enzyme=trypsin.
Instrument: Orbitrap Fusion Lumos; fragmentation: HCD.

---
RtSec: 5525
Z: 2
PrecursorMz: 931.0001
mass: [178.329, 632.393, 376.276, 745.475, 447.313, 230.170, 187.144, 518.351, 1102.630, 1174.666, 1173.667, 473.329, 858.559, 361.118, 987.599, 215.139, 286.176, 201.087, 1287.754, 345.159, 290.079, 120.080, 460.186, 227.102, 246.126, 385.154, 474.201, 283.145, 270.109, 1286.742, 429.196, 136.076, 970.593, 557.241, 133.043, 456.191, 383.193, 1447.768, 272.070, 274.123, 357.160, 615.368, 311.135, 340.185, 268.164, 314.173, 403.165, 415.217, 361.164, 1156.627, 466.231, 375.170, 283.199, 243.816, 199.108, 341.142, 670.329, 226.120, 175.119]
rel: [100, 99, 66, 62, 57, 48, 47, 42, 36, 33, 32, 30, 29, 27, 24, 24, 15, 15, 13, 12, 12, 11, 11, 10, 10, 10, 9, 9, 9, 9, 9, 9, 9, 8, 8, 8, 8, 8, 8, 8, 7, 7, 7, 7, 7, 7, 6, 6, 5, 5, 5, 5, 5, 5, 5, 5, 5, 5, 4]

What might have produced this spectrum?
TIAEC(+57.02)LADELINAAK(+229.16) - firm, 99%

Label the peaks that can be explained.
632.393 = y4; 376.276 = y1; 745.475 = y5; 447.313 = y2; 230.170 = intact tag; 187.144 = a2; 518.351 = y3; 1102.630 = y8; 1174.666 = y9 M+1; 1173.667 = y9; 858.559 = y6; 361.118 = int AEC(+57.02); 987.599 = y7; 215.139 = b2; 286.176 = b3; 201.087 = int AE; 1287.754 = y10 M+1; 345.159 = int C(+57.02)LA; 290.079 = int EC(+57.02); 460.186 = int C(+57.02)LAD; 246.126 = int C(+57.02)L-CO; 385.154 = int EC(+57.02)L-H2O; 474.201 = int IAEC(+57.02); 1286.742 = y10; 429.196 = int LADE; 557.241 = b5-H2O; 133.043 = immonium C(cam); 272.070 = int EC(+57.02)-H2O; 274.123 = int C(+57.02)L; 615.368 = y4-NH3; 268.164 = b3-H2O; 314.173 = int IAE; 403.165 = int EC(+57.02)L; 415.217 = b4; 670.329 = b6-H2O

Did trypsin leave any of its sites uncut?
There are none.

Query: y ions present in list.
y1, y2, y3, y4, y5, y6, y7, y8, y9 and y10.

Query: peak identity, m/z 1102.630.
The ion y8 accounts for m/z 1102.630: the last 8 residues (DELINAAK), charge 1+.

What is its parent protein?
Small ribosomal subunit protein uS7 (RPS5, P46782), residues 168 to 182.